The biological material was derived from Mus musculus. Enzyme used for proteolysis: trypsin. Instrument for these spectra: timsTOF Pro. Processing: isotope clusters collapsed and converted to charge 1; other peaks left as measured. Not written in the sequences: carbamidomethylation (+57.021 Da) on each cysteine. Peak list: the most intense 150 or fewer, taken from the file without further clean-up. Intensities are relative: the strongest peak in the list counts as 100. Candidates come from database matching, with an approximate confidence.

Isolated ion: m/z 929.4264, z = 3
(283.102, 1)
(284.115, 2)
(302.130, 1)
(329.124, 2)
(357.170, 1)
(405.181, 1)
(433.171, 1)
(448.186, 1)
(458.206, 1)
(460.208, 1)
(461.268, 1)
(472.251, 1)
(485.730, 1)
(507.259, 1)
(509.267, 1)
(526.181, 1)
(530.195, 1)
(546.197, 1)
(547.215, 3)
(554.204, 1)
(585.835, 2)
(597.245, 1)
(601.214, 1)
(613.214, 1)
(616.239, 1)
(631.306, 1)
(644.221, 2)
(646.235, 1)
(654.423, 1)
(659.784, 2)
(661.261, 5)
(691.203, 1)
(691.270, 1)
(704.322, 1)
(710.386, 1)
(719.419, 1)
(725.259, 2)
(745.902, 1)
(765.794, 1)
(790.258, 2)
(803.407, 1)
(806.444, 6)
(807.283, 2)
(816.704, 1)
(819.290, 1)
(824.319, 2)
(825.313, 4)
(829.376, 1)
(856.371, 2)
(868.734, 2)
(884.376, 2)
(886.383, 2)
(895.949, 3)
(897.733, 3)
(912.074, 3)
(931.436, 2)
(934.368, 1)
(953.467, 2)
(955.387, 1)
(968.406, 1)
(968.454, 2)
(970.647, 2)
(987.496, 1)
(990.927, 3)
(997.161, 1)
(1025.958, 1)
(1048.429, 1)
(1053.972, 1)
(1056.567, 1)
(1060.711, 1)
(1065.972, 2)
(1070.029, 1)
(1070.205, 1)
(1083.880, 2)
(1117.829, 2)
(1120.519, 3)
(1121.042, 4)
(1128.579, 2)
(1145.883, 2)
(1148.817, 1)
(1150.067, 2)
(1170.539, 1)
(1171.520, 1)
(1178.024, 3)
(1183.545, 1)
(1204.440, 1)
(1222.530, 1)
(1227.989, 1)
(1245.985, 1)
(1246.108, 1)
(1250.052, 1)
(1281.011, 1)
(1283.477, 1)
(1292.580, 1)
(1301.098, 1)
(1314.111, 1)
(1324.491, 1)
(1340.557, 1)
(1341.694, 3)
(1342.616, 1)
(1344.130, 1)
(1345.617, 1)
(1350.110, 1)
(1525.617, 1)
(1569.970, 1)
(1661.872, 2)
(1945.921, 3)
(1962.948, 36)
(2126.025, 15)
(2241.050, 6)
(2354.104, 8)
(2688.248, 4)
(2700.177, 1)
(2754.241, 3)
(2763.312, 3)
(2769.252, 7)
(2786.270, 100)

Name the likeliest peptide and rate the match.
#1 VSDMNNYGDEGNAYSLLHPSIFSQK	high

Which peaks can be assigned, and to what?
b3 (302.130) | a4 (405.181) | b4 (433.171) | y8²⁺ (472.251) | y4 (509.267) | b5-NH3 (530.195) | b5 (547.215) | b6-NH3 (644.221) | b6 (661.261) | y12²⁺ (710.386) | y13²⁺ (745.902) | y7 (806.444) | b7-NH3 (807.283) | b7 (824.319) | y16²⁺ (895.949) | y17²⁺ (953.467) | b18²⁺ (990.927) | y9 (1056.567) | y20²⁺ (1120.519) | y15 (1661.872) | y18-NH3 (1945.921) | y18 (1962.948) | y19 (2126.025) | y21 (2354.104) | precursor (2786.270)

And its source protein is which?
EF-hand domain-containing family member B (Efhb, Q8CDU5), residues 757 to 781.